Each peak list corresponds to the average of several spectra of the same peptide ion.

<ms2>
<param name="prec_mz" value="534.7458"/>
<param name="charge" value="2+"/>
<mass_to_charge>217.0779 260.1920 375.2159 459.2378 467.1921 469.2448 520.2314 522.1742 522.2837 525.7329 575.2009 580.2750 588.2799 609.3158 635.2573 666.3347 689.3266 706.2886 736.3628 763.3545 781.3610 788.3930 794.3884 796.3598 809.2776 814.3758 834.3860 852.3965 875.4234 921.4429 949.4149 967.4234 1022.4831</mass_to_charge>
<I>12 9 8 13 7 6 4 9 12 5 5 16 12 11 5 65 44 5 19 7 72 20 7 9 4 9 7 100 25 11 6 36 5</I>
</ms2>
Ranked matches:
* TDADGSFDIK (99%)
Modifications: none; Monoisotopic mass: 1067.4771 Da; Protein: Methylthioribose-1-phosphate isomerase (IDI2, B6TZD1); Location: 351-360; Taxon: Zea mays
Peak annotations: y2 +IK (260.1920) | y3 +D (375.2159) | y4 +F (522.2837) | y5 +S (609.3158) | y6 +G (666.3347) | y7 +D (781.3610) | y8 +A (852.3965) | y9 +D (967.4234) | b2 +TD (217.0779) | b8 (809.2776) | y7-H2O (763.3545) | y8-H2O (834.3860) | y9-H2O (949.4149) | prec-H2O(2+) (525.7329)

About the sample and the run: Organism: Zea mays. Precursors were fragmented using CID.